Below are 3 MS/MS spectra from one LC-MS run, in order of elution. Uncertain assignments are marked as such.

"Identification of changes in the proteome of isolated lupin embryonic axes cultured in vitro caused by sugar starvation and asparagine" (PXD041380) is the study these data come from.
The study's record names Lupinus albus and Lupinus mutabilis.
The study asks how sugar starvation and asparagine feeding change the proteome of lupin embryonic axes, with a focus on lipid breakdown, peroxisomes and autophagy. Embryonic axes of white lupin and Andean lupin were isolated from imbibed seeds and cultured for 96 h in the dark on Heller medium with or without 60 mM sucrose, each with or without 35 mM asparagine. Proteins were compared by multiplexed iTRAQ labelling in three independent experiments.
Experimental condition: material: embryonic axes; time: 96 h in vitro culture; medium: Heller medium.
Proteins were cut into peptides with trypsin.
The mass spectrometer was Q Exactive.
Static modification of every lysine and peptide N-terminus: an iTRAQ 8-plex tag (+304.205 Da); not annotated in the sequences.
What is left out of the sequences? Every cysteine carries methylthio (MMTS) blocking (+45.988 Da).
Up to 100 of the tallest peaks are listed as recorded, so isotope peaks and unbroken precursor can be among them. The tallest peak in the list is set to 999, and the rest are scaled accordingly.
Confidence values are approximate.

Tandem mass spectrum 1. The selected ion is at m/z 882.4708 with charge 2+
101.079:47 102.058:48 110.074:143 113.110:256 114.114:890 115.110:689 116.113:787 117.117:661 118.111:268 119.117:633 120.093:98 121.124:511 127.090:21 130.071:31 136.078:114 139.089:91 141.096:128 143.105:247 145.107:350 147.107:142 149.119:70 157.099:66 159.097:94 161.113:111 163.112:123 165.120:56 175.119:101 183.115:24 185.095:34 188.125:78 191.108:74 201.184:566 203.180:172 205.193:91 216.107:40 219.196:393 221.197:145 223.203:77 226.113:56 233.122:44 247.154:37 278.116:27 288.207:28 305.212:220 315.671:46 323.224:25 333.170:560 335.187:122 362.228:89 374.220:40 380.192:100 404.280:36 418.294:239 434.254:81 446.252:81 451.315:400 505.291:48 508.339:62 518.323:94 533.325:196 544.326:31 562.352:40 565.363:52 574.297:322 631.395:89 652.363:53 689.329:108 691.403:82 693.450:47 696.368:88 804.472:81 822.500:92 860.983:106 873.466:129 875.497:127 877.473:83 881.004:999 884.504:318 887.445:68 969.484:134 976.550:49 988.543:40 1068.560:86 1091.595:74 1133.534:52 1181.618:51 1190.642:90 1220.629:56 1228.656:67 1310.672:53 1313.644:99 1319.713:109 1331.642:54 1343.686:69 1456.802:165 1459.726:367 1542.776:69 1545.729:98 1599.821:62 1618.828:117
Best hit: GGVIMDVVN(deam)AEQAR
Conf.: 80%
Precursor neutral mass: 1762.927 Da
Assigned peaks:
mz,ion
113.110,reporter ion
114.114,reporter ion
115.110,reporter ion
116.113,reporter ion
117.117,reporter ion
118.111,reporter ion
119.117,reporter ion
175.119,y1
305.212,whole tag
362.228,b1
374.220,y3
518.323,b3
574.297,y5
689.329,y6
873.466,precursor-H2O 2+
877.473,b6
887.445,y8
976.550,b7
1133.534,y10
1190.642,b9

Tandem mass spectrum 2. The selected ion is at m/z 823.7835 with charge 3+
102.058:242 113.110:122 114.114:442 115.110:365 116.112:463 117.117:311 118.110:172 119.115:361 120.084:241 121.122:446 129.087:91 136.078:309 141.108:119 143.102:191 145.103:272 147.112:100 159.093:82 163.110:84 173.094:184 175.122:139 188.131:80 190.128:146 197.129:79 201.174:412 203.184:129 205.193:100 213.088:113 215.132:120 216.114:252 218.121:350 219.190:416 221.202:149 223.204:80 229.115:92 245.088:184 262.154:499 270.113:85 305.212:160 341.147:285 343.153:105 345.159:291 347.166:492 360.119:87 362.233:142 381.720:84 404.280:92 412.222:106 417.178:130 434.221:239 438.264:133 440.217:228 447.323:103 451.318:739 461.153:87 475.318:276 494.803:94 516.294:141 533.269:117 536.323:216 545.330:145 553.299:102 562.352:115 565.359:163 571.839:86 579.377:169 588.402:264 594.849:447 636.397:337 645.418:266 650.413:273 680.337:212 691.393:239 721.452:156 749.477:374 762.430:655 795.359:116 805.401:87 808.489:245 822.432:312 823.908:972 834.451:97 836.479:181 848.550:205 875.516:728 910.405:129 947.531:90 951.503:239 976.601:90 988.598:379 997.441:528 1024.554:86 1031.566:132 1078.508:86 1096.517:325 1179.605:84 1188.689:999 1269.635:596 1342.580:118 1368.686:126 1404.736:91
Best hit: ESGLALITAEDLDDAAQK isolated at M+1
Conf.: 99%
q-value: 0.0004
Precursor neutral mass: 2468.329 Da (M+1 peak)
Assigned peaks:
mz,ion
113.110,reporter ion
114.114,reporter ion
115.110,reporter ion
116.112,reporter ion
117.117,reporter ion
118.110,reporter ion
119.115,reporter ion
121.122,reporter ion
305.212,whole tag
451.318,y1
562.352,y2-NH3
579.377,y2
650.413,y3
691.393,b4
721.452,y4
762.430,b5
836.479,y5
875.516,b6
951.503,y6
988.598,b7
1179.605,y8

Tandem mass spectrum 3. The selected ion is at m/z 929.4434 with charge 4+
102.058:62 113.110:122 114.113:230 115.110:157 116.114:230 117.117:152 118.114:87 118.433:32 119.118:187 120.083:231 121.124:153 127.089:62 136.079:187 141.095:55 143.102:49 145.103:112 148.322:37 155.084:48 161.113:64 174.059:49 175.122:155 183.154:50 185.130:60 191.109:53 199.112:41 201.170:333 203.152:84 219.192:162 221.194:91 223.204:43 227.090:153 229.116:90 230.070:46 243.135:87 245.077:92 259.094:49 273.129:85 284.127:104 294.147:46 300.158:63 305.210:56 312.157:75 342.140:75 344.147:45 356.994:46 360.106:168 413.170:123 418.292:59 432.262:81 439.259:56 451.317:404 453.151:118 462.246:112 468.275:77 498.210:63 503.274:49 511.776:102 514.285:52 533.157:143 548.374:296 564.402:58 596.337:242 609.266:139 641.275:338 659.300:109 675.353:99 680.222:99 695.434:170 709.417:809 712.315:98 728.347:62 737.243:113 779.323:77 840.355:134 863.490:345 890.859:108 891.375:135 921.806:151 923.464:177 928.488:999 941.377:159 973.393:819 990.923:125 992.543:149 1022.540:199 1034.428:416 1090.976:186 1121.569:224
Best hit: YQLPGEELDALISVTNDDDLDHLM(ox)NEYDR isolated at M+1
Conf.: 90%
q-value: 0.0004
Precursor neutral mass: 3713.744 Da (M+1 peak)
Assigned peaks:
mz,ion
113.110,reporter ion
114.113,reporter ion
115.110,reporter ion
116.114,reporter ion
117.117,reporter ion
118.114,reporter ion
119.118,reporter ion
136.079,Y immonium
175.122,y1
284.127,int PGE
300.158,int LDA
305.210,whole tag
344.147,int DDL
413.170,y6-H2O 2+
468.275,b1
596.337,b2
641.275,int PGEELD
709.417,b3
863.490,b5
890.859,y14 2+
941.377,y15 2+
990.923,y16 2+
992.543,b6
1034.428,y17 2+
1090.976,y18 2+
1121.569,b7